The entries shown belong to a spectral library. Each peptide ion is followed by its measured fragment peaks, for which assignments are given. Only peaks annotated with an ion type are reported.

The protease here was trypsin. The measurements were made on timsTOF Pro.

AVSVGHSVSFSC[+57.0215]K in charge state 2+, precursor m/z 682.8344
240.131[25](b3-H2O)  376.165[38](y3-H2O)  381.187[34](int. SVGH)  394.172[19](y3)  396.223[20](b5-H2O)
476.221[25](y8++)  496.228[27](y9-NH3++)  523.235[20](y4-H2O)  541.247[51](y4)  545.758[23](y10-NH3++)
554.263[34](y10++)  628.275[193](y5)  647.318[22](y12++)  673.835[68](parent-H2O++)  719.381[18](b8-H2O)
727.351[124](y6)  737.385[45](b8)  806.417[34](b9-H2O)  814.371[205](y7)  951.429[94](y8)
1008.455[367](y9)  1177.545[30](y11-NH3)  1194.553[400](y11)  1218.563[27](b12)  1364.656[999](parent)
Probability correct: 0.99

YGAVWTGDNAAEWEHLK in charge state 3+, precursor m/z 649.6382
221.094[170](b2)  292.124[174](b3)  363.201[378](a4)  391.197[143](b4)  397.255[324](y3)
526.299[277](y4)  549.279[194](y9++)  566.271[174](int. WEHL)  597.775[128](y10-H2O++)  635.293[101](y11++)
685.816[128](y12++)  686.315[194](y12++ isotope)  712.376[350](y5)  778.859[170](y13++)  832.375[95](b8-H2O)
841.416[999](y6)  895.446[163](y7-NH3)  912.454[812](y7)  964.419[202](b9)  983.488[312](y8)
1269.577[378](y11)  1370.654[101](y12)
Probability correct: 0.99

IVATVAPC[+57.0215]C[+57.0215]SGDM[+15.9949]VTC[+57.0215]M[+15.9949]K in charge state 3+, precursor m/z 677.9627
294.147[171](y2)  329.128[61](int. APC[+57.0215])  343.195[194](int. ATVA)  367.233[229](b4-H2O)  371.228[50](int. VATV)
385.247[158](b4)  390.177[94](y3-CH4SO)  418.120[86](int. PC[+57.0215]C[+57.0215])  454.179[263](y3)  456.314[76](a5)
466.302[231](b5-H2O)  484.311[114](b5)  491.228[231](y4-CH4SO)  505.148[77](int. PC[+57.0215]C[+57.0215]S)  537.336[183](b6-H2O)
555.225[523](y4)  555.344[233](b6)  590.292[172](y5-CH4SO)  640.265[50](y17+++)  652.397[50](b7)
654.292[316](y5)  737.331[140](y6-CH4SO)  801.334[199](y6)  812.428[71](b8)  909.372[148](y8-CH4SO)
916.357[114](y7)  955.370[62](y8-H2O)  973.382[279](y8)  996.411[178](y9-CH4SO)  1060.407[266](y9)
1220.448[243](y10)  1380.475[117](y11)  1413.524[695](y12-CH4SO)  1477.519[999](y12)
Probability correct: 0.99